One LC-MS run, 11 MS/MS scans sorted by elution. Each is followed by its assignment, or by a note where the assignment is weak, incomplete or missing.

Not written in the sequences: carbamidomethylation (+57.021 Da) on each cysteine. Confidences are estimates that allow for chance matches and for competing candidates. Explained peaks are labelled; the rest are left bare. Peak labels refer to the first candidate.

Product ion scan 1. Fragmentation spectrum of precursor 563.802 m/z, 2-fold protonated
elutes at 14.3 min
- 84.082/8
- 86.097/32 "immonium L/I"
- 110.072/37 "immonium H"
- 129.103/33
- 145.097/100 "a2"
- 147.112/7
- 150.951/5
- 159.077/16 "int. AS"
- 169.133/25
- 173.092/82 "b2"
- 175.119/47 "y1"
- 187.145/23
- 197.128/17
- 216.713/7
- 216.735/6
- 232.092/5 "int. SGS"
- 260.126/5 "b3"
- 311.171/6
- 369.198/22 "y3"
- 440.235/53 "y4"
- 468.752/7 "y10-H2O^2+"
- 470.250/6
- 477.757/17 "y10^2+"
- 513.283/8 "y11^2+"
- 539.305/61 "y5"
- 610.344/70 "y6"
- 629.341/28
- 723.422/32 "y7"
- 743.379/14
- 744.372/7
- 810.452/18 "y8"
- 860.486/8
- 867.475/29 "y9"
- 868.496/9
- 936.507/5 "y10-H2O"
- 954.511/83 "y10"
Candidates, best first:
  TASGSLAVAGHR, 0.99

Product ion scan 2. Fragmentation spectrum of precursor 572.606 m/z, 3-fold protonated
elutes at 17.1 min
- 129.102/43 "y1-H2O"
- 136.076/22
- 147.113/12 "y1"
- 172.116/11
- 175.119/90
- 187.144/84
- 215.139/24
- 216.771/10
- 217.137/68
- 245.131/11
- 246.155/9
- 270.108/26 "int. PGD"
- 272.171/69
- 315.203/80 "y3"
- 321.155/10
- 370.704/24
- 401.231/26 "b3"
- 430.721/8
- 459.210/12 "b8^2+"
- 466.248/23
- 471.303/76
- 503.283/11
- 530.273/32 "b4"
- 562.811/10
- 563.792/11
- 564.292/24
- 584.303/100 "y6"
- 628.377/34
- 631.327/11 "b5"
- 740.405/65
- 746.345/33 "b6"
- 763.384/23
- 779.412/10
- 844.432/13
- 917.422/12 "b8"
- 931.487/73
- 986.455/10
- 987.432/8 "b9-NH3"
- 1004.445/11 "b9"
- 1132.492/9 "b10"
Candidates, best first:
  RMIETDNGSQPGDPAK, 0.99

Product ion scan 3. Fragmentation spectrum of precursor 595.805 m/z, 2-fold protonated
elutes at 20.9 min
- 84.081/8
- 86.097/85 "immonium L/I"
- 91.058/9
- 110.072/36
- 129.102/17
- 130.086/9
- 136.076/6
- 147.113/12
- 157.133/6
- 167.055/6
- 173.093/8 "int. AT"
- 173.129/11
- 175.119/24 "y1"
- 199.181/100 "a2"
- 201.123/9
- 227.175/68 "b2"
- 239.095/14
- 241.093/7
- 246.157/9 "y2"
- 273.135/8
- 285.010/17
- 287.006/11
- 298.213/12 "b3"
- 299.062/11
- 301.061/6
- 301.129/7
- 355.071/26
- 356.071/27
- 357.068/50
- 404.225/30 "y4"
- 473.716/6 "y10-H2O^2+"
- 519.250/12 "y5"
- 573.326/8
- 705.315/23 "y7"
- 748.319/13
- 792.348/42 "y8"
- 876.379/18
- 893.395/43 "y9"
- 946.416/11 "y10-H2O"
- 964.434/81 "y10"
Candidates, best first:
  LLATSGEDGTAR, 0.99

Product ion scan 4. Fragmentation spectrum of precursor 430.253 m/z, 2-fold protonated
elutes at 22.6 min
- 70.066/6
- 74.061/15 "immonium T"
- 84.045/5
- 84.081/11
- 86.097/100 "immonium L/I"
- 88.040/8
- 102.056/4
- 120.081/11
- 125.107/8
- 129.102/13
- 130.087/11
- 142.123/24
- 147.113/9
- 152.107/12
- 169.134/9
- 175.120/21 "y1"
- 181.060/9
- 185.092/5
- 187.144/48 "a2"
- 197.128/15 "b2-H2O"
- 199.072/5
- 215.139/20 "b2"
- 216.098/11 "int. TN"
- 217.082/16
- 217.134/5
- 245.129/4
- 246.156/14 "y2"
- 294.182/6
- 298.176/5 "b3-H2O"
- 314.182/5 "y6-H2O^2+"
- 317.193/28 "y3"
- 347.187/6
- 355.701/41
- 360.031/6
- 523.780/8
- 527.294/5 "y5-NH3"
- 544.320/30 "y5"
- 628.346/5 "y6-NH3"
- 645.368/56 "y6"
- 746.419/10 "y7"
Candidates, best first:
  LTTNLAAR, 0.99

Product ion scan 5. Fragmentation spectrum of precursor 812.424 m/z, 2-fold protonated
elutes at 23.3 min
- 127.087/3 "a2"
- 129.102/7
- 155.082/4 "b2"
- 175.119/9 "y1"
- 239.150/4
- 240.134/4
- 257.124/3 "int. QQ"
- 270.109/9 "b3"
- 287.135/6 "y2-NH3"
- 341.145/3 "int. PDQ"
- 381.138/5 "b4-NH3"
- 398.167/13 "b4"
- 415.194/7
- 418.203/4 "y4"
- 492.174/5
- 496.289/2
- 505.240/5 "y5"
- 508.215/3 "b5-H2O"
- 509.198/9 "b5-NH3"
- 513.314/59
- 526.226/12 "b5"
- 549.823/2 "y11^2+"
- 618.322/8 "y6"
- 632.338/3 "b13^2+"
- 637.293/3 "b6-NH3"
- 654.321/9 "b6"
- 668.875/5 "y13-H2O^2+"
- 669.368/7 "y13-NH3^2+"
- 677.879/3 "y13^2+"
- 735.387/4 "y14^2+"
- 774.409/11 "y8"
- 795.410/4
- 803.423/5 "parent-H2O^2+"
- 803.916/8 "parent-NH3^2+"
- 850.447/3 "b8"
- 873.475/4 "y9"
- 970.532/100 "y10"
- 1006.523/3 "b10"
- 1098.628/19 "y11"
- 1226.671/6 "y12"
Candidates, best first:
  GPDQQKPVGVLSGGER, 0.99

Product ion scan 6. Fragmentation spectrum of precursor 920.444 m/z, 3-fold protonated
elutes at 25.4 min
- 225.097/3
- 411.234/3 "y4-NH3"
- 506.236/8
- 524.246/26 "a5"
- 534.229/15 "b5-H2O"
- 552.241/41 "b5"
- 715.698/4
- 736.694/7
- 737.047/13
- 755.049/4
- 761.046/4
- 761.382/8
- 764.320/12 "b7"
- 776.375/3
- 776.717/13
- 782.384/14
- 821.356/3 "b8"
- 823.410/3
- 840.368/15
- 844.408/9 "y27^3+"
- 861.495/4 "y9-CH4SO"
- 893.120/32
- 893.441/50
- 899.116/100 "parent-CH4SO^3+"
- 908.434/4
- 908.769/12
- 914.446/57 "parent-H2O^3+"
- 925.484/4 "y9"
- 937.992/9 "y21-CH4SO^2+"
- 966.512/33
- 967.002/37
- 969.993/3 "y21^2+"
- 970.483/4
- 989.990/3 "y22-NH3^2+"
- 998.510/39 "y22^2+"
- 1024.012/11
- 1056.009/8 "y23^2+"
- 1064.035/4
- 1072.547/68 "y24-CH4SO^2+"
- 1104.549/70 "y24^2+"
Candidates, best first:
  EVADHPDGPGGSATAATSGRPGM[Oxidation]PVPGVR, 0.60

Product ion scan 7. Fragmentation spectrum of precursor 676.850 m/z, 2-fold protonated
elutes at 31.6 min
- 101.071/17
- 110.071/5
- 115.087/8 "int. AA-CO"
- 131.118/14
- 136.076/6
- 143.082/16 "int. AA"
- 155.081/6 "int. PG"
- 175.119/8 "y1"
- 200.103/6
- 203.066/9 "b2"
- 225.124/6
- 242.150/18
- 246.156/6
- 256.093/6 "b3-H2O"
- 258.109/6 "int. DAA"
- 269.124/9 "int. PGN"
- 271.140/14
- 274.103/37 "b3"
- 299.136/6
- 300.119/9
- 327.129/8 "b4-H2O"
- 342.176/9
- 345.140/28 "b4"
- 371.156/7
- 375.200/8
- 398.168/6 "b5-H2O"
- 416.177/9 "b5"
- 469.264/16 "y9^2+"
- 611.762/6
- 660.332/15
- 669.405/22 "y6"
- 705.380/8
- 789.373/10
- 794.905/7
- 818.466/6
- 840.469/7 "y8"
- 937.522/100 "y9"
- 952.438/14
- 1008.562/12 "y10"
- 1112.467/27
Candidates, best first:
  SDAAAPGNPGLLNR, 0.99
Likely also present: LQCYEGLDEAR (2+), giving 242.15 = b2, 246.16 = y2, 375.20 = y3, 660.33 = y6, 789.37 = y7, 952.44 = y8, 1112.47 = y9

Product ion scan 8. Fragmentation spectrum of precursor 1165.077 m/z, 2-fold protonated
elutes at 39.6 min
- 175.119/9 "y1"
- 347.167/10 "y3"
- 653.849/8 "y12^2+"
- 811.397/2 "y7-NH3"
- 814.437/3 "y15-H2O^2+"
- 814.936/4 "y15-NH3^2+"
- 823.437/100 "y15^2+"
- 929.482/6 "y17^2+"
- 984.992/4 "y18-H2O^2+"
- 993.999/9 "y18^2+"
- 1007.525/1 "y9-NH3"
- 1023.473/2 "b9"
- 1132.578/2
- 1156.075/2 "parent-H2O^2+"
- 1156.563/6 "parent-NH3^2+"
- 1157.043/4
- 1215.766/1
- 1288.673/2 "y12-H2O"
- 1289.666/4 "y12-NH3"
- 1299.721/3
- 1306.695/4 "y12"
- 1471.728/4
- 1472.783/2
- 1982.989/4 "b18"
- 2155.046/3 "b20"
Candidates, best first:
  LNDEPDPIEPGQPVPLRDGDR, 0.90

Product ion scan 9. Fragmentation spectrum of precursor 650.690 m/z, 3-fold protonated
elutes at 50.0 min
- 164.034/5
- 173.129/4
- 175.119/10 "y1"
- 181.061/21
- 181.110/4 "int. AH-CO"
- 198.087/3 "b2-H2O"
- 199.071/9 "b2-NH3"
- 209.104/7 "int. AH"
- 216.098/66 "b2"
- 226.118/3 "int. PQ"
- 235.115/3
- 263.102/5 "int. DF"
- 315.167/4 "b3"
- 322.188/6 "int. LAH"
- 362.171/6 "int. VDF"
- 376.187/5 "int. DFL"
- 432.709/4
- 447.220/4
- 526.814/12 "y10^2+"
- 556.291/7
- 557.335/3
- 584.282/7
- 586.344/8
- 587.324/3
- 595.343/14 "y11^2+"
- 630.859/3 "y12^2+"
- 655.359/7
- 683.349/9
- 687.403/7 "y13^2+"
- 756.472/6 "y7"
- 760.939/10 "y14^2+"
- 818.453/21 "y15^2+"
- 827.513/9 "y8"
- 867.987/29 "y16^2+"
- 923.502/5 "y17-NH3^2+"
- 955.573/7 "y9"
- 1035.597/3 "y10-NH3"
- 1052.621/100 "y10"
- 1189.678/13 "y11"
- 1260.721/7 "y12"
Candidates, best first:
  SQVDFLAHPQAANGLIIR, 0.99

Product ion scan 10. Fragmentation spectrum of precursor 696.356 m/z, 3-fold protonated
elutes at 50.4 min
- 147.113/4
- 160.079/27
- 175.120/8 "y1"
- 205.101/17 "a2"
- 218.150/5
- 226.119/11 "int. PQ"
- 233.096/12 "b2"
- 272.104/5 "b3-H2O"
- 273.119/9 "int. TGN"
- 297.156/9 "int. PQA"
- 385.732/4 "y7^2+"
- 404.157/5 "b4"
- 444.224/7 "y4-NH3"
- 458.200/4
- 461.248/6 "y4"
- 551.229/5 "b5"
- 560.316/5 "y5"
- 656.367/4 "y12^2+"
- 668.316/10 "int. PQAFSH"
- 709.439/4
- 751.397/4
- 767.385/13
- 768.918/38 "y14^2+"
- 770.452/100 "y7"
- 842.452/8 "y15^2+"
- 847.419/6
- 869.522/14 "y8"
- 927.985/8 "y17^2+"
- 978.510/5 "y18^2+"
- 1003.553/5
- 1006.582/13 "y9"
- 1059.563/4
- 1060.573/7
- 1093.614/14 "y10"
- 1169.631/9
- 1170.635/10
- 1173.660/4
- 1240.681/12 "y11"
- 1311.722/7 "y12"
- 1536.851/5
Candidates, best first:
  MTGNFPQAFSHVPLVNTAR, 0.99

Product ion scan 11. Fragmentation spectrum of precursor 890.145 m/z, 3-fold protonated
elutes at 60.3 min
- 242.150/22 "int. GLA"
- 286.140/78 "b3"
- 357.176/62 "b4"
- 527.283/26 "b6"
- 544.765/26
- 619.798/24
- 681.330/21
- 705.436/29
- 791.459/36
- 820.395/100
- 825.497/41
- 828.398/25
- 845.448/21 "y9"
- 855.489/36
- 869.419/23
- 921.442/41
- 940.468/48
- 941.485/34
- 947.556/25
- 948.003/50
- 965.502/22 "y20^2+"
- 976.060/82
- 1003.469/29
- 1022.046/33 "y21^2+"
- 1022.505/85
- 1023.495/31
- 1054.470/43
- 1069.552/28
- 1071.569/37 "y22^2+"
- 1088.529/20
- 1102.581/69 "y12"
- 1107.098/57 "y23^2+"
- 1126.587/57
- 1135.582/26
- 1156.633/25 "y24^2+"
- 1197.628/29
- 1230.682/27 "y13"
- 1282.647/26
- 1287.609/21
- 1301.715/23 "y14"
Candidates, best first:
  DGLAVAVLDLEEAAAKGTVEAITAAGGR, 0.90

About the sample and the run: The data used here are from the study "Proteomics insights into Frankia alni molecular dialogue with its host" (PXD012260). Biological source: Frankia alni ACN14a. Digestion protease: trypsin. Acquisition was done on Q Exactive.